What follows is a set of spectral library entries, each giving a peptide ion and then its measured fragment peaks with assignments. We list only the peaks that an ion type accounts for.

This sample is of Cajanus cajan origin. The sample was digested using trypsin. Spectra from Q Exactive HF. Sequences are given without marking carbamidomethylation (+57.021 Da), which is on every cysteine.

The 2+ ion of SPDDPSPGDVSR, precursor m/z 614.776
- 157.097 19 a_2
- 175.119 21 y_1
- 185.093 17 b_2
- 213.087 14 PD internal
- 282.107 7 b_3-H2O
- 300.119 21 b_3
- 315.663 5 y_6²⁺
- 328.114 25 PDD internal
- 361.220 17 y_3
- 415.145 25 b_4
- 630.322 26 y_6
- 717.352 13 y_7
- 796.394 5 y_8-H2O
- 814.405 100 y_8
- 929.428 7 y_9
- 1044.457 6 y_10
Confidence in the match: confident, 99%

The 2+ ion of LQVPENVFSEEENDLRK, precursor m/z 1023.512
- 199.108 3 PE-CO internal
- 225.124 16 b_2-NH3
- 227.103 13 PE internal
- 242.150 100 b_2
- 341.146 28 PEN internal
- 341.219 13 b_3
- 416.297 25 y_3
- 440.214 19 VPEN internal
- 587.282 3 PENVF internal
- 645.369 5 y_5
- 681.358 3 b_6
- 740.357 4 y_12²⁺
- 774.413 9 y_6
- 853.407 29 y_14²⁺
- 902.939 10 y_15²⁺
- 903.453 18 y_7
- 1032.495 4 y_8
- 1119.528 34 y_9
- 1248.587 3 y_10-H2O
- 1266.597 60 y_10
- 1365.667 11 y_11
- 1462.682 3 y_12-NH3
- 1479.711 13 y_12
- 1608.744 7 y_13
- 1687.783 3 y_14-H2O
- 1688.775 11 y_14-NH3
- 1705.804 79 y_14
- 1804.872 9 y_15
Confidence in the match: confident, 99%

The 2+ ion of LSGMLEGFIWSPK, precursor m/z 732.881
- 159.091 39 imm W
- 240.134 92 b_3-H2O
- 244.166 82 y_2
- 258.145 31 b_3
- 276.099 29 SGM internal
- 331.197 46 y_3
- 517.277 24 y_4
- 834.450 100 y_7
- 963.491 79 y_8
- 1058.570 27 y_9-H2O
- 1076.577 39 y_9
Confidence in the match: confident, 99%

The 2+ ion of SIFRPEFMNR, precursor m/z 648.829
- 158.092 9 y_1-NH3
- 173.128 69 a_2
- 175.119 43 y_1
- 201.123 24 b_2
- 227.102 8 PE internal
- 397.185 11 y_6²⁺
- 476.298 5 a_4
- 504.293 17 b_4
- 567.270 20 y_4
- 639.822 9 parent-H2O²⁺
- 640.315 13 parent-NH3²⁺
- 730.389 22 b_6
- 776.337 13 y_6-NH3
- 793.365 100 y_6
- 877.453 20 b_7
- 932.440 11 y_7-NH3
- 980.501 17 a_8
- 1008.492 16 b_8
- 1079.512 32 y_8-NH3
- 1094.547 9 a_9
- 1122.540 23 b_9
Confidence in the match: confident, 99%

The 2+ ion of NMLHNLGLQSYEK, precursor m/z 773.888
- 130.086 29 y_1-NH3
- 136.076 41 imm Y
- 147.113 32 y_1
- 218.096 63 a_2
- 223.108 17 SY-CO internal
- 246.091 69 b_2
- 251.103 9 SY internal
- 251.150 27 LH internal
- 252.109 30 HN internal
- 258.145 37 y_2-H2O
- 276.156 24 y_2
- 285.156 10 NLG internal
- 359.175 32 b_3
- 365.193 10 LHN internal
- 439.220 24 y_3
- 468.241 8 a_4
- 496.235 34 b_4
- 526.251 51 y_4
- 593.247 15 b_5-NH3
- 594.805 41 y_10²⁺
- 610.278 26 b_5
- 637.281 18 y_5-NH3
- 651.349 9 y_11²⁺
- 654.308 17 y_5
- 723.362 24 b_6
- 763.357 9 b_7-NH3
- 780.383 22 b_7
- 824.415 63 y_7
- 893.468 24 b_8
- 937.501 56 y_8
- 1051.542 100 y_9
- 1188.602 75 y_10
Confidence in the match: confident, 99%

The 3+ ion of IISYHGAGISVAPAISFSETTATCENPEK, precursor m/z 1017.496
- 141.102 9 AP-CO internal
- 169.097 36 AP internal
- 240.135 12 APA internal
- 258.145 9 y_2-H2O
- 282.181 7 PAI internal
- 373.208 42 y_3
- 487.252 8 y_4
- 614.333 8 b_5
- 776.323 15 y_6
- 877.373 38 y_7
- 912.493 28 b_9
- 948.407 38 y_8
- 981.506 9 b_10-H2O
- 1049.464 30 y_9
- 1080.581 13 b_11-H2O
- 1098.588 26 b_11
- 1150.499 24 y_10
- 1169.628 100 b_12
- 1279.542 9 y_11
- 1337.712 24 b_14
- 1366.574 34 y_12
- 1450.808 11 b_15
- 1600.678 10 y_14
Confidence in the match: confident, 99%